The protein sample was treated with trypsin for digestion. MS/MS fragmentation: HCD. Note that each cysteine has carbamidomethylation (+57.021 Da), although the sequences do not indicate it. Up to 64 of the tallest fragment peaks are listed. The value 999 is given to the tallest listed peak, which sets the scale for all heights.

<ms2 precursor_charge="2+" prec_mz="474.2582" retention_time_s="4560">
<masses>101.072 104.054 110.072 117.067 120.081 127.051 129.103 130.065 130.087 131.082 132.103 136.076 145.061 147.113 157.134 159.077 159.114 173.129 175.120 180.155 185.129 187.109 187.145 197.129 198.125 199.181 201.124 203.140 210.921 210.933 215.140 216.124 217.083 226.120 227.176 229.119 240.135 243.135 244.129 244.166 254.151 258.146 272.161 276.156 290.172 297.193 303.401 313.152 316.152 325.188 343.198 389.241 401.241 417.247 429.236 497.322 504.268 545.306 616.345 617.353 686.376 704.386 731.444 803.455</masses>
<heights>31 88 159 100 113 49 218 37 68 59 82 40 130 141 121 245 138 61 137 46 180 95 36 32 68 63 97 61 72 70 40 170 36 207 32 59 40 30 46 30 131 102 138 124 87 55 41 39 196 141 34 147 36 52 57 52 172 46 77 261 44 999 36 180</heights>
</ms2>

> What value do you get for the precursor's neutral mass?
946.502 Da, the result of (m/z minus 1.00728) times 2.

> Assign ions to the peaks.
147.113 y1; 276.156 y2; 389.241 y3; 504.268 y4; 617.353 y5; 704.386 y6; 803.455 y7; 145.061 b2; 244.129 b3; 129.103 y1-H2O; 130.087 y1-NH3; 258.146 y2-H2O; 686.376 y6-H2O; 127.051 b2-H2O; 226.120 b3-H2O; 313.152 b4-H2O; 117.067 a2; 159.114 internal-SV-CO; 173.129 internal-SL-CO; 187.109 internal-SV; 201.124 internal-SL; 215.140 internal-LE-CO; 229.119 internal-LD; 243.135 internal-LE; 316.152 internal-SLD; 429.236 internal-SLDL

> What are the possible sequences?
{"GSVSLDLEK": 0.99}

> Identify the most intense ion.
The identity of the m/z 704.386 peak is y6: the last 6 residues (SLDLEK), charge 1+.

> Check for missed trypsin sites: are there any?
There are none.

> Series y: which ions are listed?
y1, y2, y3, y4, y5, y6 and y7.

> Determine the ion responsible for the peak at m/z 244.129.
The ion b3 accounts for m/z 244.129: the first 3 residues (GSV), charge 1+.